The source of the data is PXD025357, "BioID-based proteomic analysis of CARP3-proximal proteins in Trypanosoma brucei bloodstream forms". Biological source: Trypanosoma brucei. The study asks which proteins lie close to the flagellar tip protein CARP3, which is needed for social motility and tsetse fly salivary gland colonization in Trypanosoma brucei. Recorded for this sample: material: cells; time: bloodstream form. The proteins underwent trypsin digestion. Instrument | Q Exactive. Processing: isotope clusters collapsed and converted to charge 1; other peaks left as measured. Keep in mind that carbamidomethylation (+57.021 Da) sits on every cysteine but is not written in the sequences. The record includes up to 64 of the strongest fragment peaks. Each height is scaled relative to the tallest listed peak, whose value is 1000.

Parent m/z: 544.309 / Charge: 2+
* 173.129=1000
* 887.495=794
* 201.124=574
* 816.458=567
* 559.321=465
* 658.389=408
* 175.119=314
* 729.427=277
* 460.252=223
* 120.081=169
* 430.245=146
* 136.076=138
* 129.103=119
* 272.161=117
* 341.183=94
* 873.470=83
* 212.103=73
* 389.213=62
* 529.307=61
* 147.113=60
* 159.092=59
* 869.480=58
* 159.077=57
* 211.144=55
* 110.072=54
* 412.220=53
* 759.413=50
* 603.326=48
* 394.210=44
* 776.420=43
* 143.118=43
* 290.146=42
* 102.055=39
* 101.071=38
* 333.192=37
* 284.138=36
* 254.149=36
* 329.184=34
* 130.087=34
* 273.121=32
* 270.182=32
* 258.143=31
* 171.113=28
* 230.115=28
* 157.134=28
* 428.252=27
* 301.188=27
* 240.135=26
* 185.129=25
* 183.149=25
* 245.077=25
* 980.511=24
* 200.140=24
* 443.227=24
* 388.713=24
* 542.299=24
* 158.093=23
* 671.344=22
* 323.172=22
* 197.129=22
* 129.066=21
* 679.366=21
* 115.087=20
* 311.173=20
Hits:
- SLASAVVAVDR | firm, 99%
Bonds covered: 9 of 10 | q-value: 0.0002 | Protein's organism: Trypanosoma brucei | Measured neutral mass: 1086.603 Da | Stretches of unproven order: S1-L2
Interpreted peaks:
* 173.129=1000 a2+
* 887.495=794 y9+
* 201.124=574 b2+
* 816.458=567 y8+
* 559.321=465 y5+
* 658.389=408 y6+
* 175.119=314 y1+
* 729.427=277 y7+
* 460.252=223 y4+
* 120.081=169 n/a
* 430.245=146 n/a
* 136.076=138 n/a
* 129.103=119 n/a
* 272.161=117 b3+
* 341.183=94 b4-H2O+
* 873.470=83 n/a
* 212.103=73 int. ASA-H2O
* 389.213=62 y3+
* 529.307=61 n/a
* 147.113=60 n/a
* 159.092=59 n/a
* 869.480=58 y9-H2O+
* 159.077=57 int. AS
* 211.144=55 n/a
* 110.072=54 n/a
* 412.220=53 b5-H2O+
* 759.413=50 n/a
* 603.326=48 n/a
* 394.210=44 n/a
* 776.420=43 n/a
* 143.118=43 int. AV-CO
* 290.146=42 y2+
* 102.055=39 n/a
* 101.071=38 n/a
* 333.192=37 n/a
* 284.138=36 n/a
* 254.149=36 b3-H2O+
* 329.184=34 int. ASAV
* 130.087=34 n/a
* 273.121=32 y2-NH3+
* 270.182=32 int. AVV
* 258.143=31 int. SAV
* 171.113=28 int. AV
* 230.115=28 int. ASA
* 157.134=28 int. LA-CO
* 428.252=27 n/a
* 301.188=27 n/a
* 240.135=26 int. SAV-H2O
* 185.129=25 int. LA
* 183.149=25 n/a
* 245.077=25 n/a
* 980.511=24 n/a
* 200.140=24 n/a
* 443.227=24 y4-NH3+
* 388.713=24 n/a
* 542.299=24 y5-NH3+
* 158.093=23 y1-NH3+
* 671.344=22 n/a
* 323.172=22 n/a
* 197.129=22 n/a
* 129.066=21 n/a
* 679.366=21 n/a
* 115.087=20 n/a
* 311.173=20 n/a